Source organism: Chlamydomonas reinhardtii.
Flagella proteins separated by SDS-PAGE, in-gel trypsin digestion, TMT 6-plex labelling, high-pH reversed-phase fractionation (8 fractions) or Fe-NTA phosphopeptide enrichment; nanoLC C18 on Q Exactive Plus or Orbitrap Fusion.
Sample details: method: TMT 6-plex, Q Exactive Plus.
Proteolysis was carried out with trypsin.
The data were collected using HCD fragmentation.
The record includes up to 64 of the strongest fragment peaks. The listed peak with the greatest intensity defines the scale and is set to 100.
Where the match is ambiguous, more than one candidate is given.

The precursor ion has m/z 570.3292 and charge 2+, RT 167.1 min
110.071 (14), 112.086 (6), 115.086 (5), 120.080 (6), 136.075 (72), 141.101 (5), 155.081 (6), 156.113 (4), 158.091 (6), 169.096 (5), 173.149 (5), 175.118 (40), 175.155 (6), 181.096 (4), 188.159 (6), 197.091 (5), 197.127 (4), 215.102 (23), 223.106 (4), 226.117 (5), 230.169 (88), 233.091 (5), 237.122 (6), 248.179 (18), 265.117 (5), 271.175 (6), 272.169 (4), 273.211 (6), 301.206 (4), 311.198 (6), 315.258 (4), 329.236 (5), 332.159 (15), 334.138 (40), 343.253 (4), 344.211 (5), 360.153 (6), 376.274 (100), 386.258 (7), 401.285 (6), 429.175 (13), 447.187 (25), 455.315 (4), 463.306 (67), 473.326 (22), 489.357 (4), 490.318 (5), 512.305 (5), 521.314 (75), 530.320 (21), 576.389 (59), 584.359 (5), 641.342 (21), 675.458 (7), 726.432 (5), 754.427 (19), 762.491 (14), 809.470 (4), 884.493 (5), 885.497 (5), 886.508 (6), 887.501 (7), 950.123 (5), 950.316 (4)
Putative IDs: {"[Acetyl]-ATYSVISK[TMT6plex]": "very strong"}
Error: +0.1 ppm; Matched intensity: 48%; Source protein: Trichohyalin-plectin-homology domain-containing protein (CHLRE_02g078550v5, A0A2K3E0E3); Residues: 2-9; Protein's organism: Chlamydomonas reinhardtii
Peak identities:
136.075 immonium Y
197.091 b2-H2O
215.102 b2
230.169 cleaved tag
360.153 b3-H2O
376.274 y1
447.187 b4-H2O
463.306 y2
576.389 y3
675.458 y4
762.491 y5